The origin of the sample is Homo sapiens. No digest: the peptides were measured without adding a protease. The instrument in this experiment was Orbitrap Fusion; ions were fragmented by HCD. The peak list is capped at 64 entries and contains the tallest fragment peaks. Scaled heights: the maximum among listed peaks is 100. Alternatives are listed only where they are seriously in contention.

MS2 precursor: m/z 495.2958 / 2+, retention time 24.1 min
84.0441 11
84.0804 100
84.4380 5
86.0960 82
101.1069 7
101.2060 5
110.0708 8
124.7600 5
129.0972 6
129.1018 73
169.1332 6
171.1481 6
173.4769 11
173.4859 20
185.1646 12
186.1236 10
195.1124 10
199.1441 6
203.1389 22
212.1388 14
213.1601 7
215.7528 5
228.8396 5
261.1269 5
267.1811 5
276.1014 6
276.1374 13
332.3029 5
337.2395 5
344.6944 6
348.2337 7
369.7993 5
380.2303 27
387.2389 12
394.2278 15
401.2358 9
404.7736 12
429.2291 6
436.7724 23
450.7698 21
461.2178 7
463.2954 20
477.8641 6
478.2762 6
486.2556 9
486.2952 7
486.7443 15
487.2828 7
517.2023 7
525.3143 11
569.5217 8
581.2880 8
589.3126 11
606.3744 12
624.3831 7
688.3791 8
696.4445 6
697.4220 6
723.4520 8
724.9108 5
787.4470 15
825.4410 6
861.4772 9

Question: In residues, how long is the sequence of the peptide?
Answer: 9 residues long.

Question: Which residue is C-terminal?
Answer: Alanine [A].

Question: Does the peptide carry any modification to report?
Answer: Yes, the peptide is modified: oxidation on M2.

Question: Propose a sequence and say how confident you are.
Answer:
1. KM[Oxidation]QGKVVLA - 0.99

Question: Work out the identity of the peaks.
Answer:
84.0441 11 Q-NH3 immonium
84.0804 100 K-NH3 immonium
84.4380 5 none
86.0960 82 L/I immonium
101.1069 7 a1
101.2060 5 none
110.0708 8 none
124.7600 5 none
129.0972 6 none
129.1018 73 none
169.1332 6 none
171.1481 6 none
173.4769 11 none
173.4859 20 none
185.1646 12 none
186.1236 10 none
195.1124 10 none
199.1441 6 none
203.1389 22 y2
212.1388 14 b2-CH4SO
213.1601 7 none
215.7528 5 none
228.8396 5 none
261.1269 5 none
267.1811 5 none
276.1014 6 none
276.1374 13 b2
332.3029 5 none
337.2395 5 none
344.6944 6 b6++
348.2337 7 none
369.7993 5 none
380.2303 27 none
387.2389 12 none
394.2278 15 b7++
401.2358 9 none
404.7736 12 none
429.2291 6 none
436.7724 23 none
450.7698 21 b8++
461.2178 7 b4
463.2954 20 prec-CH4SO++
477.8641 6 none
478.2762 6 none
486.2556 9 none
486.2952 7 none
486.7443 15 none
487.2828 7 none
517.2023 7 none
525.3143 11 b5-CH4SO
569.5217 8 none
581.2880 8 none
589.3126 11 b5
606.3744 12 none
624.3831 7 b6-CH4SO
688.3791 8 b6
696.4445 6 none
697.4220 6 y7-NH3
723.4520 8 b7-CH4SO
724.9108 5 none
787.4470 15 b7
825.4410 6 none
861.4772 9 y8

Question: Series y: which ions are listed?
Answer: y2 and y8.

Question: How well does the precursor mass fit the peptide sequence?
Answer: We calculate m/z 495.2942, so the error is +3.1 ppm.